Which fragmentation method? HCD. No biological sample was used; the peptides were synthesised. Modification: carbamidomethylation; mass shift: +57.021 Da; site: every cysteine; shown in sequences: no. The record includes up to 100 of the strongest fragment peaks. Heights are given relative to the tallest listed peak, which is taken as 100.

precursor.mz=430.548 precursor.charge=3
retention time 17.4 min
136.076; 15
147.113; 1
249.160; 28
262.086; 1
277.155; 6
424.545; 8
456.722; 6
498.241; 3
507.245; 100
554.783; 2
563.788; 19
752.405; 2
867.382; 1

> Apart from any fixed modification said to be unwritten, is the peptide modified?
No reportable modification.

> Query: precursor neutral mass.
1288.622 Da, from (m/z − 1.00728) × 3.

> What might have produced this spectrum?
  YITCNYRATK | 99%

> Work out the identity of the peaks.
Y immonium 136.076 | y1+ 147.113 | a2+ 249.160 | int TC 262.086 | b2+ 277.155 | precursor-H2O+++ 424.545 | y7++ 456.722 | y8-H2O++ 498.241 | y8++ 507.245 | y9-H2O++ 554.783 | y9++ 563.788 | y6+ 752.405